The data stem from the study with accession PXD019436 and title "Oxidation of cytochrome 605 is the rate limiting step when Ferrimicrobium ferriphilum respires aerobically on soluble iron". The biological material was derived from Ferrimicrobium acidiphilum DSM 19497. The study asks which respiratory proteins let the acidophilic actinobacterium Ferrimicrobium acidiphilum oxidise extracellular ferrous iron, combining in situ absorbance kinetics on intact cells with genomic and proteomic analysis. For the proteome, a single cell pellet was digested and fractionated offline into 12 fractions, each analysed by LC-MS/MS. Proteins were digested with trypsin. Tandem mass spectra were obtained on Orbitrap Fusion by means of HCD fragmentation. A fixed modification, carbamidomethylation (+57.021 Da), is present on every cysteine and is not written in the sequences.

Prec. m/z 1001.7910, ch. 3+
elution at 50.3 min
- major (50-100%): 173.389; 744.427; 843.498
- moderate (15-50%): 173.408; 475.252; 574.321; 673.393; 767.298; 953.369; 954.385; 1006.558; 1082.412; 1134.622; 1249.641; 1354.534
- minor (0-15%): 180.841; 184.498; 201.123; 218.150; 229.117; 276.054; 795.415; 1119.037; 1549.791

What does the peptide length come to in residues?
Residues: 26.

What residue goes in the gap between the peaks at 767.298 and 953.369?
Delta = 186.071; match: tryptophan (W) (residue mass 186.079).

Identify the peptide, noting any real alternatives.
DLMEDYWESNATADLDQYVAVVQEAK (very high)

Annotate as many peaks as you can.
201.123 a2; 218.150 y2; 229.117 b2; 475.252 y4; 574.321 y5; 673.393 y6; 744.427 y7; 767.298 b6; 843.498 y8; 953.369 b7; 1006.558 y9; 1082.412 b8; 1119.037 y20++; 1134.622 y10; 1249.641 y11; 1354.534 b11

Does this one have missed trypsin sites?
No.